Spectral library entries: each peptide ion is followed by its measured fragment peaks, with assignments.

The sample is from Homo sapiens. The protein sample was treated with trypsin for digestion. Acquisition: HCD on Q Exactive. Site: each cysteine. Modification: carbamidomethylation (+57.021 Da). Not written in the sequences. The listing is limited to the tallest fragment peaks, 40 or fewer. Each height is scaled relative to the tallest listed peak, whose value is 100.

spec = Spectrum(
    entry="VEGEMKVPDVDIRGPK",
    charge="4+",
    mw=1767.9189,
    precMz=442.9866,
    peak_list=[(602.324,100.00),(498.776,85.01,"y9++"),(129.102,79.25,"y1-H2O+"),(285.689,78.42,"y5++"),(201.123,54.74,"a2+"),(685.397,43.07,"y6+"),(489.239,41.16),(996.544,36.57,"y9+"),(392.737,34.59,"y7++"),(185.092,32.67,"PD-CO internal"),(570.371,30.05,"y5+"),(656.305,26.10,"b6-H2O+"),(899.491,24.87,"y8+"),(229.118,24.28,"b2+"),(256.165,23.27),(213.087,22.16,"PD internal"),(548.311,21.91,"y10++"),(551.620,21.84),(784.466,21.80,"y7+"),(545.275,21.14),(102.055,20.37,"immonium E"),(701.393,19.43),(260.142,19.42,"MK internal"),(551.286,19.42),(284.160,19.19,"y3-NH3+"),(187.071,15.75,"EG internal"),(514.276,15.06,"y14+++"),(427.182,14.42,"PDVD internal"),(143.118,14.04),(104.053,12.89,"immonium M"),(159.076,10.78,"EG-CO internal"),(359.210,10.48,"MKV internal"),(674.316,10.47,"b6+"),(141.066,10.31),(612.358,9.48,"y11++"),(175.119,8.80),(868.373,8.80),(147.112,8.21,"y1+"),(772.424,8.07),(169.060,7.34,"EG-H2O internal")]
)
Certainty: confident

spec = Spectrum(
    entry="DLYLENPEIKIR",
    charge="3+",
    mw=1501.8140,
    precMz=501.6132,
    peak_list=[(201.123,100.00,"a2+"),(136.076,63.13,"immonium Y"),(755.476,51.71,"y6+"),(249.160,34.40,"LY-CO internal"),(998.561,25.56,"y8+"),(869.519,23.80,"y7+"),(378.242,22.47,"y6++"),(229.118,17.75,"b2+"),(277.155,13.72,"LY internal"),(856.430,12.46),(529.382,11.24,"y4+"),(556.326,11.07,"y9++"),(435.263,11.06,"y7++"),(183.113,9.83),(110.072,9.68),(490.779,9.23,"y8-H2O++"),(243.134,8.99,"LE internal"),(499.785,8.54,"y8++"),(215.103,8.31),(215.139,7.74,"LE-CO internal"),(416.298,7.67,"y3+"),(175.119,7.60,"y1+"),(213.087,7.20),(637.858,6.26,"y10++"),(658.424,6.09,"y5+"),(288.203,6.02,"y2+"),(187.108,6.01),(852.493,5.79,"y7-NH3+"),(981.537,5.72,"y8-NH3+"),(427.182,5.64),(141.102,5.50),(993.489,5.23),(226.082,4.91,"EN-H2O internal"),(156.102,4.82),(497.248,4.50),(131.081,4.41),(711.342,4.18),(426.751,4.04,"y7-NH3++"),(244.093,3.99,"EN internal"),(227.102,3.88,"PE internal")]
)
Certainty: confident